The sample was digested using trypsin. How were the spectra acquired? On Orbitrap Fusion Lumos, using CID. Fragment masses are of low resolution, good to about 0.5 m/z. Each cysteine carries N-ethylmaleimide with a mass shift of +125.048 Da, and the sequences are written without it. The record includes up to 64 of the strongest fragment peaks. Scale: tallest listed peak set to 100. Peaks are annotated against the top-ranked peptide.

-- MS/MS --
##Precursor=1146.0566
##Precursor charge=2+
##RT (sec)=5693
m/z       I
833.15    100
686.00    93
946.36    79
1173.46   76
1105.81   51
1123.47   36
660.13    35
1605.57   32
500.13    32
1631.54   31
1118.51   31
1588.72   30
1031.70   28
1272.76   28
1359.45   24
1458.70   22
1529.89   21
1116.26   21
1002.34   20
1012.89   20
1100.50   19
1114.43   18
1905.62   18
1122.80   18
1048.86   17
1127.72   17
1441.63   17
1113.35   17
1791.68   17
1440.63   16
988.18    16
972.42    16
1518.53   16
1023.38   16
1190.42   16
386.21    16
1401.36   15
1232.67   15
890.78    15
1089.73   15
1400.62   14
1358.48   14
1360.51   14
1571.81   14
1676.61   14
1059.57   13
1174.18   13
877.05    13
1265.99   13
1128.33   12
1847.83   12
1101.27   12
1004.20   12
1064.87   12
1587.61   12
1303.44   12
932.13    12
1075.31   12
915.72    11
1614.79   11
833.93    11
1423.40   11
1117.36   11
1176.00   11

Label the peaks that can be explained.
  386.21 y(3)
  500.13 y(4)
  686.00 y(6)
  833.15 y(7)
  946.36 y(8)
  1002.34 b(10)-NH3
  1059.57 y(9)
  1100.50 b(11)-H2O
  1118.51 b(11)
  1173.46 y(10)
  1232.67 b(12)
  1272.76 y(11)
  1400.62 y(12)
  1440.63 b(14)-H2O
  1441.63 b(14)-NH3
  1458.70 b(14)
  1529.89 y(13)
  1587.61 b(15)-H2O
  1588.72 b(15)-NH3
  1605.57 b(15)
  1676.61 y(14)
  1791.68 b(17)
  1847.83 y(17)
  1905.62 b(18)

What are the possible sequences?
VETNGGGFEQVNLLFGENPNR
Match confidence: high, 99%

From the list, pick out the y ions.
y3, y4, y6, y7, y8, y9, y10, y11, y12, y13, y14 and y17.

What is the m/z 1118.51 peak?
It is b(11) at m/z 1118.51: the first 11 residues (VETNGGGFEQV), charge 1+.